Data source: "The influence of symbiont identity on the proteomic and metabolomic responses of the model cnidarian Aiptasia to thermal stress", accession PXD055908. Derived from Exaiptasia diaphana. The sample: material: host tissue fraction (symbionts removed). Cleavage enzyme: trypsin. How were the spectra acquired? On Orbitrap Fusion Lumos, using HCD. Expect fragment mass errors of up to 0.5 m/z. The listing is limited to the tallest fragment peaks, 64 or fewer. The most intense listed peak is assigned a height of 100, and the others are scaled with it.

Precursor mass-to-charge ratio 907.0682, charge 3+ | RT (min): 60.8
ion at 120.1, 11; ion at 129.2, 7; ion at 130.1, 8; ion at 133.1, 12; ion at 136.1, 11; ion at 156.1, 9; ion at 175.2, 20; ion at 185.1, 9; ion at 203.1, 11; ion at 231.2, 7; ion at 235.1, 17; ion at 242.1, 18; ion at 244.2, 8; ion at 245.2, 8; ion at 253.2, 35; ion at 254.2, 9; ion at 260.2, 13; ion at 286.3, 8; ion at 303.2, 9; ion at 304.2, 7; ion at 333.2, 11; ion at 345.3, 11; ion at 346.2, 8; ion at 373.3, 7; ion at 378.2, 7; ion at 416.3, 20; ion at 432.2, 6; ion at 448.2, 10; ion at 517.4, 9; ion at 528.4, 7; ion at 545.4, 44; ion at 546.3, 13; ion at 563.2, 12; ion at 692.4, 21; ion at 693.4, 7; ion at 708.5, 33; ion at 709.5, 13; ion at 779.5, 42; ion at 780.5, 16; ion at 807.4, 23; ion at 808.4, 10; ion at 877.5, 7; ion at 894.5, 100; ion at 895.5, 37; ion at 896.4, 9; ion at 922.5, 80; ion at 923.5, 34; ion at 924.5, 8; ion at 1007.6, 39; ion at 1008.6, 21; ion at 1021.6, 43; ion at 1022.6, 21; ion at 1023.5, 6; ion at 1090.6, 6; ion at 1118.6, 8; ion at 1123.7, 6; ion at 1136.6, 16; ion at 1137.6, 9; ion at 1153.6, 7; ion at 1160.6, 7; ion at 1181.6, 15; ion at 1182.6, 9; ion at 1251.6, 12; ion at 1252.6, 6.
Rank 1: FRQIFDDVC[+57.0215]GDDDEIDAYELQR
Assignment confidence: confident, 99%
Close rivals: none
Monoisotopic mass: 2718.1868 Da
Precursor mass error: -1.5 ppm
Matched intensity: 71%
Bond coverage: 15 of 21
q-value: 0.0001
Peaks accounted for: 894.5 y7, 922.5 b7, 545.4 y4 or b4, 1021.6 b8, 779.5 y6, 1007.6 y8, 895.5 y7 isotope, 923.5 b7 isotope, 708.5 y5, 807.4 b6, 1008.6 y8 isotope, 1022.6 b8 isotope, 692.4 b5, 175.2 y1, 416.3 y3, 780.5 y6 isotope, 1136.6 y9, 1181.6 b9, 709.5 y5 isotope, 1251.6 y10, 120.1 Imm-F, 136.1 Imm-Y, 808.4 b6 isotope, 303.2 y2, 1137.6 y9 isotope, 517.4 a4, 1182.6 b9 isotope, 1118.6 y9-H2O, 693.4 b5 isotope, 877.5 y7-NH3, 1153.6 a9, 432.2 b3, 1252.6 y10 isotope